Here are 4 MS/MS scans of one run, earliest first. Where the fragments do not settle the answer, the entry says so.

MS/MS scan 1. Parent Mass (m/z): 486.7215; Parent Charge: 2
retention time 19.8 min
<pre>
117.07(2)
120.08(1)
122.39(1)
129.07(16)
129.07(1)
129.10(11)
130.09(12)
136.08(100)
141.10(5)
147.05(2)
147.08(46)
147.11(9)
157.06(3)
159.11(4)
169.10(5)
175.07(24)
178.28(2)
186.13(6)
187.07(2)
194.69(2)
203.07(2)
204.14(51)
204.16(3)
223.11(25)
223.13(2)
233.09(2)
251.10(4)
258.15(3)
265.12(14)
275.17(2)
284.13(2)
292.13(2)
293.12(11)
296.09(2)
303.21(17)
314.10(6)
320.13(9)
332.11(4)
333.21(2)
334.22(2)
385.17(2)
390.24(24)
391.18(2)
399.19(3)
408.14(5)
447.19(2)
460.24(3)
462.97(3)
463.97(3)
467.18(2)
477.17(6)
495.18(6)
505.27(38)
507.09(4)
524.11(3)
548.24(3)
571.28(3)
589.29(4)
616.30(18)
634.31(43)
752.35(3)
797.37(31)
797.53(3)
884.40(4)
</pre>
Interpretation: unidentified

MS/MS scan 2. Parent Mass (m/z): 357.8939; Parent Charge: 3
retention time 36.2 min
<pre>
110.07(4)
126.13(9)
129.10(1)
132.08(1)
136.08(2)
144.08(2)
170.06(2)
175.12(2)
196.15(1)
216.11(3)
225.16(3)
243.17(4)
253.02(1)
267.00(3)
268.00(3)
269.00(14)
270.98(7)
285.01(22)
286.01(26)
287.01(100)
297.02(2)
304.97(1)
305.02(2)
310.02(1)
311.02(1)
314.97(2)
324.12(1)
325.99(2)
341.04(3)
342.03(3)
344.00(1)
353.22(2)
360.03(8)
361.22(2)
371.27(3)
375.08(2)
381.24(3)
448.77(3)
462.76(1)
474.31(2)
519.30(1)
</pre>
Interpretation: no reliable match

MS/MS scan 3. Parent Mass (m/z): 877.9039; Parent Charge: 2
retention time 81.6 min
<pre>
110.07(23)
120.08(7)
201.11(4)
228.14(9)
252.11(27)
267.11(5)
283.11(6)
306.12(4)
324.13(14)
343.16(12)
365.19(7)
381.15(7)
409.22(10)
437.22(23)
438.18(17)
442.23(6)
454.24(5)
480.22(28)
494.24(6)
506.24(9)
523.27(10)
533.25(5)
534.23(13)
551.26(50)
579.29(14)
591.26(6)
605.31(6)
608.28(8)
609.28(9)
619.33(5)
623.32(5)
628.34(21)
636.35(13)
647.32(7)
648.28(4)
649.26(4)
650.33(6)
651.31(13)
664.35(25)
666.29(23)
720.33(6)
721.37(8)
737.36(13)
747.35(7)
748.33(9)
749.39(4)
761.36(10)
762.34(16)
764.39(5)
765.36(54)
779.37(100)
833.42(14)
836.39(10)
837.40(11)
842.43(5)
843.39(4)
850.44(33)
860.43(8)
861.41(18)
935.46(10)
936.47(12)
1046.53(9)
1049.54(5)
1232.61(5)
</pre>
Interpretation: SSSSSSWGFVDPDLQR (likely)
Ion assignments: immonium F at 120.08, y5 at 628.34, y11-H2O^2 at 651.31, y13^2 at 747.35, y7 at 842.43, y9 at 1046.53, y10 at 1232.61

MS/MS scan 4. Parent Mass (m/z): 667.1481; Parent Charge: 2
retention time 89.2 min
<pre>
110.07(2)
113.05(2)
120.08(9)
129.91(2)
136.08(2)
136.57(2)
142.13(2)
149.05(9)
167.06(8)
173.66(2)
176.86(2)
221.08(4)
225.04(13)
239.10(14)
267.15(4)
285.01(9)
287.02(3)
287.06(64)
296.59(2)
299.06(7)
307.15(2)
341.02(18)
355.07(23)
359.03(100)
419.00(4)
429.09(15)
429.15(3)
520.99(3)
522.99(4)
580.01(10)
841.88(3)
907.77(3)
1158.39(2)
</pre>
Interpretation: not identified

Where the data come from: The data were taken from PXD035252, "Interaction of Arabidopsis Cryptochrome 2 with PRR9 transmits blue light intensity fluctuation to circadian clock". Taxon: Arabidopsis thaliana. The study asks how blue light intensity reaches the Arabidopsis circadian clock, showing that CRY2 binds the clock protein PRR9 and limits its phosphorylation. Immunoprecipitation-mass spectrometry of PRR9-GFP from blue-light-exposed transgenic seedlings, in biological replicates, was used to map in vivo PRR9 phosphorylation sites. For digestion, trypsin was used. MS/MS on Orbitrap Fusion Lumos, fragmentation by HCD.